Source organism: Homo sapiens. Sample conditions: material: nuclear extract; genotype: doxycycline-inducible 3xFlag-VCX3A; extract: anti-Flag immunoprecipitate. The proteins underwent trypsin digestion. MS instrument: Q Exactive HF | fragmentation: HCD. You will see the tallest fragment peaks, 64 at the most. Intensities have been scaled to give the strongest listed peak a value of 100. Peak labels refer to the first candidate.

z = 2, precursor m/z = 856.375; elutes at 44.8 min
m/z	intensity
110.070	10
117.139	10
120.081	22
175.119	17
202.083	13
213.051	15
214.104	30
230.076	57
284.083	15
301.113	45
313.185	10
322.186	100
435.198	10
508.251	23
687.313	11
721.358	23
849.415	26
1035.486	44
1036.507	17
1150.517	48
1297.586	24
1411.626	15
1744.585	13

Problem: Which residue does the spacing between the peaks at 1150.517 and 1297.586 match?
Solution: The residue matching the gap of 147.069 is phenylalanine (F), residue mass 147.068.

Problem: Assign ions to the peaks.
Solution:
175.119	y1 +R
322.186	y2 +F
508.251	y4 +AD
721.358	y6 +NV
849.415	y7 +Q
1035.486	y8 +W
1150.517	y9 +D
1297.586	y10 +F
1411.626	y11 +N
230.076	b2 +ND
301.113	b3 +A
213.051	b2-NH3
284.083	b3-NH3
202.083	a2
120.081	F immonium

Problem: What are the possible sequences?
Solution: NDANFDWQNVADFR 99%

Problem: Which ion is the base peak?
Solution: m/z 322.186 is identified as y2, representing the last 2 residues (FR), charge 1+.

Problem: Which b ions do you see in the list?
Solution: b2 and b3.

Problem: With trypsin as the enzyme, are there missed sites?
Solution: No site was missed.

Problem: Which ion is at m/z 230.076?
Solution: mz=230.076; ion=b2; description=the first 2 residues (ND), charge 1+